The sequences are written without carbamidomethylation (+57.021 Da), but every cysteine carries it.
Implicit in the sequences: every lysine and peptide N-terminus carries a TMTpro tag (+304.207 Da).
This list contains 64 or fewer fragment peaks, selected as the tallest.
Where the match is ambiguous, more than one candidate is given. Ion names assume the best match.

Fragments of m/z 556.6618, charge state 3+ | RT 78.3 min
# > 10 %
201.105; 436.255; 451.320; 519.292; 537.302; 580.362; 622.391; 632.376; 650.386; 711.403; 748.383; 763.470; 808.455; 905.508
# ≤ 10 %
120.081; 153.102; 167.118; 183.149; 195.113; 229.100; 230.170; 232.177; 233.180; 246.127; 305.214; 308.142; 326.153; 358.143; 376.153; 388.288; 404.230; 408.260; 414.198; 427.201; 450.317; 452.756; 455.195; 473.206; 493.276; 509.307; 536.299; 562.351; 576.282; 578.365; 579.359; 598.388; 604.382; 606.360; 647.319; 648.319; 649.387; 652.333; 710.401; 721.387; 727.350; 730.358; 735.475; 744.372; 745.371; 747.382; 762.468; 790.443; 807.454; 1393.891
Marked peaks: 650.386 -> b3 | 808.455 -> y4 | 905.508 -> y5 | 537.302 -> b2 | 763.470 -> b4 | 580.362 -> y2 | 711.403 -> y3 | 451.320 -> y1 | 622.391 -> a3 | 436.255 -> b1 | 632.376 -> b3-18 | 201.105 -> int PM-28 | 519.292 -> b2-18 | 735.475 -> a4 | 229.100 -> int PM | 305.214 -> tag ion | 562.351 -> y2-18 | 455.195 -> int PPME | 509.307 -> a2 | 408.260 -> a1 | 358.143 -> int PME | 790.443 -> y4-18 | 195.113 -> int PP | 326.153 -> int PPM | 167.118 -> int PP-28
Top hit: MTILPPMEK [near certain]
Chemical formula: C63[13C]14H132N12[15N]4O19S2
Explained intensity: 86%
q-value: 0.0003
Neutral mass: 1666.964 Da

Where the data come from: Organism(s): Rattus norvegicus. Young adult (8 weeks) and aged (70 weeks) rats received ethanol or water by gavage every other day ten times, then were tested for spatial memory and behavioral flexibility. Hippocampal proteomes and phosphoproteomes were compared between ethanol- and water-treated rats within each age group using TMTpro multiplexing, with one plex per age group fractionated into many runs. Conditions of this sample: material: hippocampus; time: aged (70 weeks old at start); tmt mix: ethanol gavage and water gavage rats; fraction: 16. Proteins were proteolysed with trypsin. Acquired on Q Exactive HF.